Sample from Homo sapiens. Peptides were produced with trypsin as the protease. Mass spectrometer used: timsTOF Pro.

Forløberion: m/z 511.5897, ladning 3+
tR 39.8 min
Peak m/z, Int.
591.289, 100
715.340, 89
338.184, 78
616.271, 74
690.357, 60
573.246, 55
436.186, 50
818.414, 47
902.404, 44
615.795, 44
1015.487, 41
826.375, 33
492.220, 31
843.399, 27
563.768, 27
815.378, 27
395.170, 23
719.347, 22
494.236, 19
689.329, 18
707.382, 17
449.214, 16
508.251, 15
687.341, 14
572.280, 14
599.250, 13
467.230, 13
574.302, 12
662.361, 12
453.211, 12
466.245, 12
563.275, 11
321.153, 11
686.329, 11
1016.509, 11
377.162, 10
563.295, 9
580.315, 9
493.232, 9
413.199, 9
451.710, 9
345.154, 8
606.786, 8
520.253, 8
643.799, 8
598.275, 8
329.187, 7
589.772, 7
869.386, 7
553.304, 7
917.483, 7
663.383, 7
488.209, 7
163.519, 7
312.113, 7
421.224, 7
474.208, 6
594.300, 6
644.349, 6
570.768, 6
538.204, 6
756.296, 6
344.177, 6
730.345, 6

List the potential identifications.
VPHN[+0.9840]AAVQVYDYR
Confidence: good

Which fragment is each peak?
{"y2 +YR": 338.184, "y3 +D": 453.211, "y4 +Y": 616.271, "y5 +V": 715.340, "y6 +Q": 843.399, "b4": 449.214, "b5 +A": 520.253, "b6 +A": 591.289, "b7 +V": 690.357, "b8 +Q": 818.414, "b9 +V": 917.483, "y2-NH3": 321.153, "y3-NH3": 436.186, "y4-NH3": 599.250, "y6-NH3": 826.375, "y6-H2O++": 413.199, "b11-NH3++": 589.772, "a6": 563.295, "a7": 662.361, "int(HN[+0.9840]AA)": 395.170, "int(PHN[+0.9840]AA)": 492.220}

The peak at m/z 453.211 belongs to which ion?
That peak, m/z 453.211, is y3: the last 3 residues (DYR), charge 1+.